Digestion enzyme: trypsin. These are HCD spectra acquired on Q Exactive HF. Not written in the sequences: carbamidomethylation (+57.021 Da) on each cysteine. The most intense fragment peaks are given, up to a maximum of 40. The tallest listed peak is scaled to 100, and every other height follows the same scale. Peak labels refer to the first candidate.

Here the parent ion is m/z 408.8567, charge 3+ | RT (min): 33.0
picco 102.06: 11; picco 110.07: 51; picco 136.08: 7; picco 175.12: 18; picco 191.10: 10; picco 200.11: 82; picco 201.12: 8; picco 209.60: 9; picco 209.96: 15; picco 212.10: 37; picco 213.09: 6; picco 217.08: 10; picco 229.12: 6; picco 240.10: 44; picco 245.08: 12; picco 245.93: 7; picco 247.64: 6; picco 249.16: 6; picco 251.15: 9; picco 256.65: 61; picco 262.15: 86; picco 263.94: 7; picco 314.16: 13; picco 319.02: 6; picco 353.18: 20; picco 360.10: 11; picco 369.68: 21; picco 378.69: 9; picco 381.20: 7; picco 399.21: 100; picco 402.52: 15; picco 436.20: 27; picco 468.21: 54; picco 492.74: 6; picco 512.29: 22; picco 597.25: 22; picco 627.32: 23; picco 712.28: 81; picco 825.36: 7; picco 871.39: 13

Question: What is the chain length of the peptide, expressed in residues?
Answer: Length: 10 residues.

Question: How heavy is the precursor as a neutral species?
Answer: Neutral mass = 3 × (m/z − 1.00728) = 1223.548 Da.

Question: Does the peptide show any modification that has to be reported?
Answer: Yes, it is modified: cyclisation to pyroglutamate on the N-terminus.

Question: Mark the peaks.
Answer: 175.12 y1 +R, 262.15 y2 +S, 399.21 y3 +H, 200.11 y3(2+), 512.29 y4 +L, 256.65 y4(2+), 627.32 y5 +D, 314.16 y5(2+), 378.69 y6(2+) +E, 871.39 y7 +D, 436.20 y7(2+), 492.74 y8(2+) +I, 381.20 y3-H2O, 191.10 y3-H2O(2+), 247.64 y4-H2O(2+), 369.68 y6-H2O(2+), 213.09 a2, 201.12 internal ID-CO, 217.08 internal DE-CO, 229.12 internal ID, 245.08 internal DE, 251.15 internal LH, 360.10 internal DED, 102.06 Imm-E, 110.07 Imm-H

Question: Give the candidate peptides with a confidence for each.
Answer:
1. [Gln->pyro-Glu]-QEIDEDLHSR, 90%

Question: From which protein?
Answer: Ubiquitin-activating enzyme E1 1 (UBA1, P93028), residues 71 to 80 (other genes whose proteins hold it: 4).

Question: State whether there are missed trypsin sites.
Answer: It has none.

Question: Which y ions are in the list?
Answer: y1, y2, y3, y4, y5, y6, y7 and y8.